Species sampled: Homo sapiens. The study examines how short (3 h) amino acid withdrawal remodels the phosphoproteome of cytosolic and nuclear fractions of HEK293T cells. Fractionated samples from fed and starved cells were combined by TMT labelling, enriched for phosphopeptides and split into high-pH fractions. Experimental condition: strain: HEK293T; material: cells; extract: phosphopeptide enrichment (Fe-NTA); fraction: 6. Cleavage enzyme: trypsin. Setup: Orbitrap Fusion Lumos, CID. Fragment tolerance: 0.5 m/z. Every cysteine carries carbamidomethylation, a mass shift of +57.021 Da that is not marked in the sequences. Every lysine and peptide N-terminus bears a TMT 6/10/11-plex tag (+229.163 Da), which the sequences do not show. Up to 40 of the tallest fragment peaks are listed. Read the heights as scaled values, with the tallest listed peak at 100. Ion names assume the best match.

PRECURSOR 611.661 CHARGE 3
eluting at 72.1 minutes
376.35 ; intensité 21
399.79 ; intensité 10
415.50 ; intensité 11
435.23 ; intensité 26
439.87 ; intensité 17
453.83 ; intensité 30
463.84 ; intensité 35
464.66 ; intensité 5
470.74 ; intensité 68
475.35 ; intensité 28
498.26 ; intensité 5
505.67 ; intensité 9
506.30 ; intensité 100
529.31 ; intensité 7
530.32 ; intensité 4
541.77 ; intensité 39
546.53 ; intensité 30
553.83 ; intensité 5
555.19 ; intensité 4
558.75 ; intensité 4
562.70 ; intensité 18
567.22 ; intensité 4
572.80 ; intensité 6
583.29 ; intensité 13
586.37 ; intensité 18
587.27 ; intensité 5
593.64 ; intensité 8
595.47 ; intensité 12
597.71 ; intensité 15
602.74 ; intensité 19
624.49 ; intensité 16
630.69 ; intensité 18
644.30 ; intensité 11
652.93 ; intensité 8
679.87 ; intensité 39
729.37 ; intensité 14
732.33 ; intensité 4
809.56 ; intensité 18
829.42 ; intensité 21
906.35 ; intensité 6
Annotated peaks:
m/z 376.35: y1
m/z 475.35: y2
m/z 546.53: y3
m/z 829.42: y5
m/z 415.50: y5^2
m/z 463.84: y6^2
m/z 624.49: y9^2
m/z 652.93: y10^2
m/z 529.31: b3
m/z 586.37: b4
m/z 679.87: b11^2
m/z 729.37: b12^2
m/z 498.26: y7-98^2
m/z 809.56: b7-98
m/z 453.83: b8-98^2
m/z 595.47: b10-98^2
m/z 587.27: b4 13C
Candidate: ADLGPGS(+79.97)PPWAVK
Certainty: confident
Lower-ranked matches: none
Modified residues: phosphorylation on S7
Formula: C76[13C]8H132N17[15N]2O24P
Calculated monoisotopic mass: 1831.9639 Da
Bond coverage: 7 of 12
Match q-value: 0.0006
Measured neutral mass: 1831.961 Da
Stretches of unproven order: A1-L3, P5-S7, P9-W10